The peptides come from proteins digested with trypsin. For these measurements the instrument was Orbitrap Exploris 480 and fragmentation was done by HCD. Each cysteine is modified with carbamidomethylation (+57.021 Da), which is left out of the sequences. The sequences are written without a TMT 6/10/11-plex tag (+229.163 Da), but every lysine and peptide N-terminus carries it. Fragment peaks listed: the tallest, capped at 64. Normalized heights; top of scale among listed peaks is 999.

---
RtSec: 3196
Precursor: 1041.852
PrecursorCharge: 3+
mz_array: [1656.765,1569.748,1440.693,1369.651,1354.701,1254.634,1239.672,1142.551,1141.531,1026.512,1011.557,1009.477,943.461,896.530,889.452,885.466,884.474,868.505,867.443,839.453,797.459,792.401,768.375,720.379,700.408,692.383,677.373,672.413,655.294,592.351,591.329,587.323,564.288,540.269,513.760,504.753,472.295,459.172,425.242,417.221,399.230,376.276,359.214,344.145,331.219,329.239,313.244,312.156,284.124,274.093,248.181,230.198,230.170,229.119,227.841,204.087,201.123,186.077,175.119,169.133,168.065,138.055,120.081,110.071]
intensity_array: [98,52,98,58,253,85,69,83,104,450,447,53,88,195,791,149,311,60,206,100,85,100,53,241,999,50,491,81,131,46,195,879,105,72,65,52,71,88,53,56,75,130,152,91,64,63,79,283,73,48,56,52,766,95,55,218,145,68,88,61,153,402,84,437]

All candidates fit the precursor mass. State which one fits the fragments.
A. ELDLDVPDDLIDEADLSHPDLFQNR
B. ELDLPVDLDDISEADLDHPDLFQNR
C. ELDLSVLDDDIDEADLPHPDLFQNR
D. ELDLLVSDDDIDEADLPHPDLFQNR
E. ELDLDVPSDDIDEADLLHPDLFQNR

B. Matches among the b and y ions: 15 for A, 23 for B, 12 for C, 12 for D and 13 for E.

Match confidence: very high
Identified fragments: 175.12 (y1) | 417.22 (y3) | 564.29 (y4) | 677.37 (y5) | 792.40 (y6) | 889.45 (y7) | 1026.51 (y8) | 513.76 (y8²⁺) | 1141.53 (y9) | 1254.63 (y10) | 1369.65 (y11) | 1440.69 (y12) | 1569.75 (y13) | 1656.77 (y14) | 359.21 (b1) | 472.30 (b2) | 587.32 (b3) | 700.41 (b4) | 797.46 (b5) | 896.53 (b6) | 1011.56 (b7) | 1239.67 (b9) | 1354.70 (b10) | 1009.48 (y8-NH3) | 504.75 (y8-H2O²⁺) | 331.22 (a1) | 672.41 (a4) | 201.12 (internal-IS) | 229.12 (internal-LD) | 312.16 (internal-PVD) | 344.15 (internal-DLD) | 425.24 (internal-DLPV) | 459.17 (internal-DLDD) | 540.27 (internal-PVDLD) | 655.29 (internal-PVDLDD) | 110.07 (imm(H)) | 120.08 (imm(F)) | 230.17 (whole tag)